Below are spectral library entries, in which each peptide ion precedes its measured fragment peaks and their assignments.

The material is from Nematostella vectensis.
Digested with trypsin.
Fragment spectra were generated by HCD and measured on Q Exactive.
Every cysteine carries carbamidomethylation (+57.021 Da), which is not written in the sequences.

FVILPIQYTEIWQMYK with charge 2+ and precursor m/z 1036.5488
147.113 : 4 y1
159.092 : 2 Imm-W
177.743 : 1
177.759 : 3
177.869 : 1
183.149 : 13 LP-CO internal
199.180 : 5 IL-CO internal
211.145 : 10 LP internal
213.159 : 3 VI internal
219.149 : 33 a2
227.175 : 4 IL internal
247.107 : 1
247.144 : 100 b2
261.160 : 1
287.211 : 1
292.131 : 1 QY internal
310.175 : 5 y2
315.143 : 3 WQ internal
315.206 : 9
324.227 : 2 ILP internal
326.245 : 2 VIL internal
339.202 : 14 PIQ internal
344.193 : 2
360.228 : 58 b3
374.244 : 3
428.231 : 1 IWQ internal
441.216 : 6 y3
445.318 : 4 a4
457.282 : 1
473.313 : 5 b4
502.265 : 4 PIQY internal
551.269 : 2
552.256 : 2 y4-NH3
569.275 : 6 y4
603.315 : 3 PIQYT internal
635.305 : 1
686.329 : 1 y10-H2O++
714.345 : 1
732.363 : 6
755.354 : 19 y5
791.888 : 2 y12-NH3++
800.395 : 8 y12++
821.386 : 1
845.433 : 7
856.936 : 6 y13++
868.439 : 6 y6
997.485 : 6 y7
1008.485 : 1
1031.518 : 3
1098.528 : 9 y8
1159.585 : 4
1261.588 : 14 y9
1290.618 : 4
1372.630 : 5 y10-NH3
1389.644 : 12 y10
1391.678 : 1
1502.723 : 4 y11
1503.757 : 4
1581.779 : 1 y12-H2O
1582.758 : 2 y12-NH3
1599.790 : 59 y12
1601.767 : 9
1712.869 : 5 y13
1825.967 : 2 y14
Confidence: confident

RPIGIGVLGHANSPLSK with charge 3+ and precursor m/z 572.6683
120.081 : 23
129.102 : 100 y1-H2O
130.086 : 35 y1-NH3
132.081 : 7
136.075 : 28
143.118 : 19
147.113 : 50 y1
155.082 : 17
159.091 : 51
171.113 : 7
175.119 : 35 b3-H2O++
209.140 : 40
211.144 : 7
217.137 : 29
219.133 : 19
234.145 : 32 y2
237.136 : 26 b2-NH3
245.131 : 28
260.196 : 24
285.134 : 7
338.180 : 14
343.209 : 15
357.702 : 14
390.676 : 46
427.230 : 20 y8++
458.237 : 13
472.735 : 8
486.811 : 8
487.303 : 30
500.807 : 17 b10++
507.235 : 39
536.325 : 7 b11++
566.660 : 14 parent-H2O+++
567.326 : 15
593.846 : 7
620.319 : 14
626.273 : 7
627.855 : 15 b13-H2O++
636.859 : 34 b13++
645.802 : 8
647.348 : 18
672.354 : 7
683.288 : 26
693.440 : 20 b7
712.346 : 16
713.379 : 18
714.393 : 25
716.394 : 26 y7
741.925 : 12 b15++
743.444 : 8
752.365 : 29
760.432 : 18
768.355 : 7
780.345 : 54
783.384 : 8
784.385 : 15
785.393 : 15
863.538 : 31 b9
873.515 : 12
884.346 : 11
897.468 : 18
898.484 : 13
907.428 : 17
910.469 : 14 y9
Confidence: confident